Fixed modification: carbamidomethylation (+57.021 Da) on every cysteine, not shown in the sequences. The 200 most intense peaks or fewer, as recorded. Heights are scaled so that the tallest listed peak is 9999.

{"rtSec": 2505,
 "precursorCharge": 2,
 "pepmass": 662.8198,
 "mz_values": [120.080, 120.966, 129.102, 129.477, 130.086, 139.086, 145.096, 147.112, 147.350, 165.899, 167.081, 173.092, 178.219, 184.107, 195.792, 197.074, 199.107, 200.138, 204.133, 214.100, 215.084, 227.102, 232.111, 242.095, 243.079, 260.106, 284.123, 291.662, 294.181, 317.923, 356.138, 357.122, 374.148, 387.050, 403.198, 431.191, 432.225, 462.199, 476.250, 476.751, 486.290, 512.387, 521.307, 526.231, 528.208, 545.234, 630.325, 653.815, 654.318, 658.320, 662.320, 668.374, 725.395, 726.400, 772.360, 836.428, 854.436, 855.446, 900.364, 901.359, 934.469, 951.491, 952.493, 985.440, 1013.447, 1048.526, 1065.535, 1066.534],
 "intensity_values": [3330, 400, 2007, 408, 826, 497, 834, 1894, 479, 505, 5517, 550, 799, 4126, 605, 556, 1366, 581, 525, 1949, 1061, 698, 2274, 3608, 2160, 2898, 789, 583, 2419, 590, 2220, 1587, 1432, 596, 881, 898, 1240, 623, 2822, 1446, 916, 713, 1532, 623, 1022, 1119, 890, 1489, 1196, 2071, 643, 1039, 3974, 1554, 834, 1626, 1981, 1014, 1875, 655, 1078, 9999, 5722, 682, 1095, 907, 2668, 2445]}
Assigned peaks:
- 120.08: immonium F
- 129.10: y1-H2O+
- 130.09: y1-NH3+
- 147.11: y1+
- 199.11: internal PE-CO
- 227.10: internal PE
- 232.11: a2+
- 242.10: b2-H2O+
- 243.08: b2-NH3+
- 260.11: b2+
- 284.12: internal PEG
- 294.18: y2+
- 356.14: b3-H2O+
- 357.12: b3-NH3+
- 374.15: b3+
- 431.19: internal PEGF
- 432.23: internal GFNL
- 476.25: y8++
- 476.75: y8++ isotope
- 521.31: y4+
- 545.23: internal PEGFN
- 653.82: precursor-H2O++
- 654.32: precursor-H2O++ isotope
- 658.32: internal PEGFNL
- 668.37: y5+
- 725.40: y6+
- 726.40: y6+ isotope
- 836.43: y7-H2O+
- 854.44: y7+
- 855.45: y7+ isotope
- 900.36: b8-H2O+
- 934.47: y8-NH3+
- 951.49: y8+
- 952.49: y8+ isotope
- 1013.45: b9-H2O+
- 1065.54: y9+
- 1066.53: y9+ isotope
Proposed peptides:
1) QMNPEGFNLFK, 99%
Mods: none; Elemental formula: C60H89N15O17S; Monoisotopic mass: 1323.6282 Da; Precursor mass error: -2.3 ppm; Bond coverage: 8 of 10; Order taken from the database: Q1-M2, N8-L9

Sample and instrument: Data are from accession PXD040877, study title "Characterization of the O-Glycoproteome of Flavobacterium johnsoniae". Species sampled: Flavobacterium johnsoniae UW101. Recorded for this sample: strain: UW101; extract: SDS-PAGE gel bands, trypsin digest. The digest was prepared with trypsin. Tandem mass spectra were obtained on Orbitrap Fusion Lumos.